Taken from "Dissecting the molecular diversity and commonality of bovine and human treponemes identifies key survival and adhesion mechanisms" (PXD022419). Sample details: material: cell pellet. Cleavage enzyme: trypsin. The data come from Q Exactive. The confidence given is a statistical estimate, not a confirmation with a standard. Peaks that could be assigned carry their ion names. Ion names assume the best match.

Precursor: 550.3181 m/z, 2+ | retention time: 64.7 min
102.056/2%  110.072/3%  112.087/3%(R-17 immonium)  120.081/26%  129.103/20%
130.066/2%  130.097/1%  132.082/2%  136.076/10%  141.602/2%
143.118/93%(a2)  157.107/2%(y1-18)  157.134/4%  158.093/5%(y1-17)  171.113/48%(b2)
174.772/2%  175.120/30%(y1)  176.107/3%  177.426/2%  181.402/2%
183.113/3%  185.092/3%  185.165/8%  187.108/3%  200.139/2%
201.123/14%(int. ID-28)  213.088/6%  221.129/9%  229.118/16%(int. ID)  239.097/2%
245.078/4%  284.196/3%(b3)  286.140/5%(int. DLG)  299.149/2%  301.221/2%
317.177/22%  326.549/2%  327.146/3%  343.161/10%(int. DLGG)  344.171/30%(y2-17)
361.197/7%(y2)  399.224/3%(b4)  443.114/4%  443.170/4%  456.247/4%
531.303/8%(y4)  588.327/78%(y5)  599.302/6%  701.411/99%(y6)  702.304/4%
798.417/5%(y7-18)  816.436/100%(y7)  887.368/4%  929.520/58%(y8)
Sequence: AVIDLGGIWR
Estimated probability: 99%
PTMs: none; Formula: C51H82N14O13; Error: +2.8 ppm; Bond coverage: 7 of 9; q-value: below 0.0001; From protein: Beta-glucuronidase (uidA, A0AAE6IRN6); Residues: 11-20